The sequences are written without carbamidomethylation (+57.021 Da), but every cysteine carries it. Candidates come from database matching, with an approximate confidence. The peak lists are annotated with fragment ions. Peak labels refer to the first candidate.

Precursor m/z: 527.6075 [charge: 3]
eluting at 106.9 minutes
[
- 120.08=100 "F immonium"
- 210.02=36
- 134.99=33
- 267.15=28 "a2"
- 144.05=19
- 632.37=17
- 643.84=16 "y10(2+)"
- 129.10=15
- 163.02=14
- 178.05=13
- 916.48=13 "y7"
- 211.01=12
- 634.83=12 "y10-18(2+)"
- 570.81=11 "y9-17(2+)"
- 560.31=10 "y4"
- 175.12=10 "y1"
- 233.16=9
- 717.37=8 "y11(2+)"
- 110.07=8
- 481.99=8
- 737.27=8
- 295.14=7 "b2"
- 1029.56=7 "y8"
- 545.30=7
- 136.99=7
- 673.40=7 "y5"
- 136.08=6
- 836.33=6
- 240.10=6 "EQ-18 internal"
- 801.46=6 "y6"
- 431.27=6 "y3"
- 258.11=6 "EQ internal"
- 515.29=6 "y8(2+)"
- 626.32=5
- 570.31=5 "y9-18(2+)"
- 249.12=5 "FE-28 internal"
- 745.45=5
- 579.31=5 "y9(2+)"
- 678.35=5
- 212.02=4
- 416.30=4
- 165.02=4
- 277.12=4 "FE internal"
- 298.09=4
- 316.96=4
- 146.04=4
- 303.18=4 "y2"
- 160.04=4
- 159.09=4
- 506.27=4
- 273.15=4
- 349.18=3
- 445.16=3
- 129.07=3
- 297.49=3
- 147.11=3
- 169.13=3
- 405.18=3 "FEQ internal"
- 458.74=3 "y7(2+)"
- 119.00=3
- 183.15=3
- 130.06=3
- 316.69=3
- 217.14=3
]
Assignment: FFEQLDQIEKQR
Estimated confidence: 99%
Modifications: none | Formula: C71H109N19O22 | Calculated monoisotopic mass: 1579.7995 Da | Error: +0.8 ppm | Bond coverage: 11 of 11 | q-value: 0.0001 | Neutral mass: 1579.801 Da

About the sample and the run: The study covers Homo sapiens and Mus musculus. For digestion, trypsin was used. Instrument | Q Exactive.